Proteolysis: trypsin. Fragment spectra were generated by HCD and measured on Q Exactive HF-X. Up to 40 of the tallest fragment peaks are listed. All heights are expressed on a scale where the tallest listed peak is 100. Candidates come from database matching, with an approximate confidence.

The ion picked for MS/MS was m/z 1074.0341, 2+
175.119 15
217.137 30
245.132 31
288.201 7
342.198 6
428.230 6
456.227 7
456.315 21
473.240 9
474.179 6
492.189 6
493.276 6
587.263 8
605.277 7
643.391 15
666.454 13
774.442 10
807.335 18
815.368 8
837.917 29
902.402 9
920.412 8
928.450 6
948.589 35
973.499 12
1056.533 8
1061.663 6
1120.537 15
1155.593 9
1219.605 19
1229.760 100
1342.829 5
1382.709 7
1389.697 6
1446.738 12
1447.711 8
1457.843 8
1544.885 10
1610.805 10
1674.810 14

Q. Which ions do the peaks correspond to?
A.
ion	m/z
y1	175.119
y2	288.201
y6	643.391
y9	973.499
y10	1120.537
y11	1219.605
y13	1389.697
y14	1446.738
y16	1674.810
y16^2	837.917
b2	245.132
b4	473.240
b8	815.368
b9	928.450
y10-CH4SO	1056.533
a2	217.137
LLD internal	342.198
PMGGI internal	456.227

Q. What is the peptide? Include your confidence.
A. MLLDPMGGIVM(ox)TNDGNAILR
Chance of being right: 99%

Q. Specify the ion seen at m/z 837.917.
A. The peak at m/z 837.917 is assigned to y16^2, which represents the last 16 residues (PMGGIVMTNDGNAILR), charge 2+.

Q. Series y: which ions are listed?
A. y1, y2, y6, y9, y10, y11, y13, y14 and y16.

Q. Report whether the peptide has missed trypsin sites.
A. No.

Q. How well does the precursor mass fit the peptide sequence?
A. The computed m/z is 1074.0365; the error is therefore -2.2 ppm.